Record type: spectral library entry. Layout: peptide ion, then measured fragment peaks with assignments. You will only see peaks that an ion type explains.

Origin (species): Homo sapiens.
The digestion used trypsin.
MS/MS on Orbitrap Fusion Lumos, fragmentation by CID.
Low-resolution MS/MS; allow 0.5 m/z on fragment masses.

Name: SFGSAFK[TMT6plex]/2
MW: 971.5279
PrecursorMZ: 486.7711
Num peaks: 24
207.1 22 a2
235.1 14 b2
292.1 6 b3
369.8 14 y5++
376.2 90 y1
377.2 9 y1 isotope
379.1 19 b4
432.2 37 b5-H2O
433.3 11 b5-H2O isotope
450.1 38 b5
451.2 7 b5 isotope
477.9 62 p-H2O++
523.3 100 y2
524.3 21 y2 isotope
576.4 10 y3-H2O
579.2 15 b6-H2O
580.1 5 b6-H2O isotope
594.4 34 y3
595.4 7 y3 isotope
597.3 16 b6
598.3 5 b6 isotope
681.4 9 y4
738.4 34 y5
739.4 10 y5 isotope
Certainty: near certain, 98%

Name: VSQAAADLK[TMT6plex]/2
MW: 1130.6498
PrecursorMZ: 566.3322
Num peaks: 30
297.1 3 b3-H2O
315.1 4 b3
376.3 100 y1
377.3 8 y1 isotope
386.2 9 b4
429.2 4 a5
439.2 4 b5-H2O
457.2 18 b5
473.3 14 y7++
489.4 96 y2
490.3 14 y2 isotope
510.1 8 b6-H2O
516.7 4 y8++
528.2 18 b6
529.2 4 b6 isotope
557.4 24 p-H2O++
604.3 40 y3
605.3 9 y3 isotope
625.3 12 b7-H2O
643.2 47 b7
644.2 11 b7 isotope
675.4 42 y4
676.4 9 y4 isotope
738.3 10 b8-H2O
739.4 10 b8-NH3
746.5 21 y5
747.4 6 y5 isotope
756.3 44 b8
757.3 12 b8 isotope
817.5 12 y6
Certainty: near certain, 99%

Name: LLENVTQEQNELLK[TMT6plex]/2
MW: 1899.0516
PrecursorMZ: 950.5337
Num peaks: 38
376.2 76 y1
489.4 40 y2
552.3 9 b5-NH3
569.3 19 b5
602.5 42 y3
652.5 8 b6-H2O
666.5 11 y9++
670.4 15 b6
731.5 26 y4
770.5 11 a7
780.5 10 b7-H2O
781.4 20 b7-NH3
798.5 20 b7
837.6 16 y12++
845.6 50 y5
909.5 42 b8-H2O
910.4 23 b8-H2O isotope
927.6 25 b8
941.8 20 p-H2O++
973.7 42 y6
1038.6 9 b9-NH3
1055.5 16 b9
1056.5 8 b9 isotope
1084.7 19 y7-H2O
1102.7 65 y7
1103.7 10 y7 isotope
1169.6 13 b10
1212.7 10 y8-H2O
1230.8 48 y8
1298.7 22 b11
1299.6 11 b11 isotope
1331.8 100 y9
1332.8 24 y9 isotope
1394.7 12 b12-NH3
1411.8 24 b12
1430.9 11 y10
1507.8 18 b13-NH3
1524.8 58 b13
Certainty: near certain, 99%

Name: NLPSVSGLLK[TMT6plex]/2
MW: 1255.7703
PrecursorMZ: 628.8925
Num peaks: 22
376.2 15 y1
377.1 1 y1 isotope
489.3 10 y2
490.3 3 y2 isotope
493.2 3 b5-H2O
511.2 2 b5
515.4 100 y8++
572.1 3 y9++
598.3 3 b6
602.4 1 y3
620.0 3 p-H2O++
659.4 6 y4
660.4 1 y4 isotope
746.5 11 y5
747.5 1 y5 isotope
768.4 5 b8
769.4 1 b8 isotope
864.5 4 b9-NH3
881.5 6 b9
882.5 1 b9 isotope
1029.6 9 y8
1030.7 3 y8 isotope
Certainty: near certain, 99%

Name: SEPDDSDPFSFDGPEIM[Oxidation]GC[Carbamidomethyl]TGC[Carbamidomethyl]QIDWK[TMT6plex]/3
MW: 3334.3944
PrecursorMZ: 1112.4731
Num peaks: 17
376.4 13 y1
562.4 53 y2
727.3 12 y10++
857.7 10 y12++
970.5 36 y14++ or b18++
990.4 43 b9
999.0 73 y15++
1056.6 100 y16++
1077.4 52 b10
1173.8 62 y18++
1224.4 23 b11
1225.6 20 b11 isotope
1295.5 41 y20++
1330.3 32 b24++
1339.6 22 b12
1340.5 20 b12 isotope
1453.6 9 y10
Certainty: near certain, 99%